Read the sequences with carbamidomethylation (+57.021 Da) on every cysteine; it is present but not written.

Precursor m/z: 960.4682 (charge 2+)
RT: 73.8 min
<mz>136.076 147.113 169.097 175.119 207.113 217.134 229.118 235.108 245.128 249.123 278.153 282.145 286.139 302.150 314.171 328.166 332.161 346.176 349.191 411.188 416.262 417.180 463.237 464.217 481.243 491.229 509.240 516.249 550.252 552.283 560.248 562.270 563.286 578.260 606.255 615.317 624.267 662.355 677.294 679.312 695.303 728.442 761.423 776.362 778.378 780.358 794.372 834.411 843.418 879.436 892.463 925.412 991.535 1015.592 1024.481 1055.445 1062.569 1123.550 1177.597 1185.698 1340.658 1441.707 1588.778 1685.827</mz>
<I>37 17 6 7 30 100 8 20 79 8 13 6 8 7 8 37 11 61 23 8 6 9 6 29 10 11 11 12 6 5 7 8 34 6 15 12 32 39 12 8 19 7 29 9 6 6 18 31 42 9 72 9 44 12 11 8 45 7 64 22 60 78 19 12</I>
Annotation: 147.113 (y1 +K) | 278.153 (y2 +M) | 349.191 (y3 +A) | 464.217 (y4 +D) | 563.286 (y5 +V) | 662.355 (y6 +V) | 761.423 (y7 +V) | 892.463 (y8 +M) | 991.535 (y9 +V) | 1062.569 (y10 +A) | 1177.597 (y11 +D) | 1340.658 (y12 +Y) | 1441.707 (y13 +T) | 1588.778 (y14 +F) | 1685.827 (y15 +P) | 843.418 (y15++) | 235.108 (b2 +YA) | 332.161 (b3 +P) | 834.411 (y15-H2O++) | 562.270 (b5-H2O) | 207.113 (a2) | 169.097 (AP internal) | 217.134 (PF-CO internal) | 245.128 (PF internal) | 249.123 (FT internal) | 286.139 (DAV internal) | 314.171 (VVD internal) | 328.166 (PFT-H2O internal) | 346.176 (PFT internal) | 417.180 (DAVM internal) | 509.240 (PFTY internal) | 624.267 (PFTYD internal) | 695.303 (PFTYDA internal) | 136.076 (imm. Y)
Call: YAPFTYDAVMVVVDAMK
Posterior probability: 0.99
Runners-up: nothing close
Mods: none; Molecular formula: C89H134N18O25S2; Monoisotopic mass: 1918.9209 Da; Error: +0.5 ppm; Intensity explained: 81%; Source protein: ABC-type transporter, periplasmic component: HAAT family (livK2, Q0K7B6); Position in protein: 327-343; Species: Cupriavidus necator; Precursor neutral mass: 1918.922 Da; Order not shown by the fragments: Y1-A2

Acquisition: Organism of origin: Cupriavidus necator H16. Conditions of this sample: strain: H16 (DSM 428); genome: GCA_000009285.2; material: whole cells; setting: chemostat steady state; medium: minimal medium, ammonium limitation (fructose carbon source); dilution rate: 0.25 per hour. enzyme=trypsin. Recorded with HCD fragmentation (instrument: Q Exactive HF).